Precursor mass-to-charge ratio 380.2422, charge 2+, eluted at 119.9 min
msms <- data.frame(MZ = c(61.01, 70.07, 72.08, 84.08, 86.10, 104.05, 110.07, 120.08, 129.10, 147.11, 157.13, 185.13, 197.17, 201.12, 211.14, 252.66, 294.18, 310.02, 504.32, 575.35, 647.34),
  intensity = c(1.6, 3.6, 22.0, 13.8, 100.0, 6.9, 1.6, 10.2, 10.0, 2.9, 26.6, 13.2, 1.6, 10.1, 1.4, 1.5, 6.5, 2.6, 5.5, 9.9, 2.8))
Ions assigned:
- 70.07: imm P
- 84.08: imm K-NH3
- 86.10: imm L/I
- 120.08: imm F
- 129.10: y(1)-H2O
- 147.11: y(1)
- 157.13: a(2)
- 185.13: b(2)
- 211.14: internal-PI
- 252.66: y(4)++
- 294.18: y(2)
- 504.32: y(4)
- 575.35: y(5)
Best hit: ALAPIFK (confidence 0.95)
Elemental formula: C38H62N8O8 | Calculated monoisotopic mass: 758.4691 Da | Precursor mass error: +1.0 ppm | Matched intensity: 81% | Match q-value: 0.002 | Precursor neutral mass: 758.470 Da | Stretches of unproven order: A1-L2, P4-I5

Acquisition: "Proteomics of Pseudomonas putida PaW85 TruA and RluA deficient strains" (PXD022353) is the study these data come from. The sample derives from Pseudomonas putida KT2440. Sample conditions: strain: PaW85 (KT2440 isogenic); material: whole cells; genotype: wild type; medium: M9 glucose + casamino acids; time: mid-log phase. Proteins were subjected to digestion with trypsin. Instrument = LTQ Orbitrap XL.